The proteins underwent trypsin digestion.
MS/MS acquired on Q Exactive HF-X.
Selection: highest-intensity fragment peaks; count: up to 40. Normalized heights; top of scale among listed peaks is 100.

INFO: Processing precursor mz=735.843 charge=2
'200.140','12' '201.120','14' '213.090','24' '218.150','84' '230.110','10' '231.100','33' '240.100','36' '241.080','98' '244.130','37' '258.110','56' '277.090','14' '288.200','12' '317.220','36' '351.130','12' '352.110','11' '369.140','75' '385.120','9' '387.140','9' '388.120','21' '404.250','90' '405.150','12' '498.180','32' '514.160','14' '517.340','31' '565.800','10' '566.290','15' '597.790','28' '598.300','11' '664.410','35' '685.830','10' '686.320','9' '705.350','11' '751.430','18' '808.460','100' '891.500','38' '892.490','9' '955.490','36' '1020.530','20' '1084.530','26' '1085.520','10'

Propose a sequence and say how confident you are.
EEQEM(+15.99)GSFLSVAK
Est. probability: 0.99

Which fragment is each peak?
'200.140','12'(y2-H2O+) '201.120','14'(y2-NH3+) '213.090','24'(none) '218.150','84'(y2+) '230.110','10'(none) '231.100','33'(a2+) '240.100','36'(int. EQ-H2O) '241.080','98'(b2-H2O+) '244.130','37'(none) '258.110','56'(int. EQ) '277.090','14'(none) '288.200','12'(none) '317.220','36'(y3+) '351.130','12'(none) '352.110','11'(none) '369.140','75'(b3-H2O+) '385.120','9'(none) '387.140','9'(none) '388.120','21'(none) '404.250','90'(y4+) '405.150','12'(none) '498.180','32'(b4-H2O+) '514.160','14'(none) '517.340','31'(y5+) '565.800','10'(none) '566.290','15'(none) '597.790','28'(y11-H2O++) '598.300','11'(none) '664.410','35'(y6+) '685.830','10'(none) '686.320','9'(none) '705.350','11'(none) '751.430','18'(y7+) '808.460','100'(y8+) '891.500','38'(y9-CH4SO+) '892.490','9'(none) '955.490','36'(y9+) '1020.530','20'(y10-CH4SO+) '1084.530','26'(y10+) '1085.520','10'(none)

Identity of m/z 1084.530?
The ion y10+ accounts for m/z 1084.530: the last 10 residues (EMGSFLSVAK), charge 1+.

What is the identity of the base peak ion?
m/z 808.460, ion y8+, the last 8 residues (GSFLSVAK), charge 1+.

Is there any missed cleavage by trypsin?
No.

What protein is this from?
Cytosol aminopeptidase (Lap3, Q68FS4), residues 241 to 253.